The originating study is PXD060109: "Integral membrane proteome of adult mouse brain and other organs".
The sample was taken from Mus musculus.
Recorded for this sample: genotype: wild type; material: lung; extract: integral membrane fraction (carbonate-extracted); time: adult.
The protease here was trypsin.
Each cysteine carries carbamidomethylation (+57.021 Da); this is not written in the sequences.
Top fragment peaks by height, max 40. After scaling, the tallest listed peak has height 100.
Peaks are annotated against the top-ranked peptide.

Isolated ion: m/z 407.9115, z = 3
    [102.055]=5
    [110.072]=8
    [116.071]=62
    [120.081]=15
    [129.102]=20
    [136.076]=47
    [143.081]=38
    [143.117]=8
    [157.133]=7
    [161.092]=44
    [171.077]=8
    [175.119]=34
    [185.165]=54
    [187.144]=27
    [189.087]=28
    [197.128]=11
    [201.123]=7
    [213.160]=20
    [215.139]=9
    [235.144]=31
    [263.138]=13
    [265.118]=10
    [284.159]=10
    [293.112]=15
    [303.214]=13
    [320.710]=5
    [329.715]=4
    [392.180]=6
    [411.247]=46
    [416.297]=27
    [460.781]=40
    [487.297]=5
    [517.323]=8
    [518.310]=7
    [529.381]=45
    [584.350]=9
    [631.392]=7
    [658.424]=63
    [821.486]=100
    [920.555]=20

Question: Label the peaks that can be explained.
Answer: 175.119 y1 | 303.214 y2 | 416.297 y3 | 529.381 y4 | 658.424 y5 | 329.715 y5 2+ | 821.486 y6 | 411.247 y6 2+ | 920.555 y7 | 460.781 y7 2+ | 517.323 y8 2+ | 189.087 b2 | 320.710 y5-H2O 2+ | 171.077 b2-H2O | 284.159 b3-H2O | 161.092 a2 | 185.165 internal IV-CO | 187.144 internal TI-CO | 197.128 internal TI-H2O | 213.160 internal IV | 215.139 internal TI | 235.144 internal VY-CO | 263.138 internal VY | 265.118 internal YE-CO | 293.112 internal YE | 392.180 internal VYE | 102.055 E immonium | 136.076 Y immonium

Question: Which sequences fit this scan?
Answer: STIVYEILKR (0.99)

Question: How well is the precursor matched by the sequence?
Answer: The calculated m/z equals 407.9116; accordingly, the error equals -0.2 ppm.